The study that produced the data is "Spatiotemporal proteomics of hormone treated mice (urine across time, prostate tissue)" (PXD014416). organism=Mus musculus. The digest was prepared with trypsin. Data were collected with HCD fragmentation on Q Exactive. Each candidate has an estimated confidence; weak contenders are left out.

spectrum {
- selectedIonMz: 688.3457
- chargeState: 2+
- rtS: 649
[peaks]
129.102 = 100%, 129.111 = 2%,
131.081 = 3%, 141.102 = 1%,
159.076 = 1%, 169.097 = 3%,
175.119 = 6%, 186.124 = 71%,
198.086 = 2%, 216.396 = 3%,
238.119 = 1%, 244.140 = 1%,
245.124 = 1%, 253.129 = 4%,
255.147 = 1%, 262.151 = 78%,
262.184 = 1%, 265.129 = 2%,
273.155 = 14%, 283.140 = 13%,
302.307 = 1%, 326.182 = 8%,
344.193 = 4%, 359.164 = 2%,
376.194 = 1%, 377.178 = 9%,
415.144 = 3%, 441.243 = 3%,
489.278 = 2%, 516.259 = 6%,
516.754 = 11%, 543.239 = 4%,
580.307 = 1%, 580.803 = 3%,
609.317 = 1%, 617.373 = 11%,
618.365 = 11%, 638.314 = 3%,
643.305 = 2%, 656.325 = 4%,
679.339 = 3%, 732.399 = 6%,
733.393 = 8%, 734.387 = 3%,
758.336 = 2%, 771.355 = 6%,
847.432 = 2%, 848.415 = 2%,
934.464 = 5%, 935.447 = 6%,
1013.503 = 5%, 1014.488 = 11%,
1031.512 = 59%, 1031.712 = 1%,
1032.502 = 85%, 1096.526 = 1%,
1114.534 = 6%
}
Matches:
- ASGKPSDDKLN(+0.98)SR - almost certain
Molecular formula: C55H94N18O23
Mass error: +2.1 ppm
From protein: Protein-glutamine gamma-glutamyltransferase 4 (Tgm4, Q8BZH1)
Position in protein: 441-453
Protein's organism: Mus musculus
Neutral mass: 1374.677 Da
Residues whose order the peaks leave open: A1-S2, K9-L10
Fragment ions: y9 at 1032.502, y2 at 262.151, internal-GK at 186.124, internal-SGK at 273.155, y9-H2O at 1014.488, y5 at 618.365, y9++ at 516.754, y3 at 377.178, y6 at 733.393, b4-H2O at 326.182, y1 at 175.119, b11 at 1114.534, y8 at 935.447, b4 at 344.193, internal-PSDDKL at 656.325, p-H2O++ at 679.339, a2 at 131.081, b5 at 441.243, y10++ at 580.803, b3-H2O at 198.086, b7 at 643.305, y7 at 848.415, y3-H2O at 359.164, b8 at 758.336, b2 at 159.076, y2-NH3 at 245.124, b11-H2O at 1096.526, y11++ at 609.317, y2-H2O at 244.140, internal-SGK-H2O at 255.147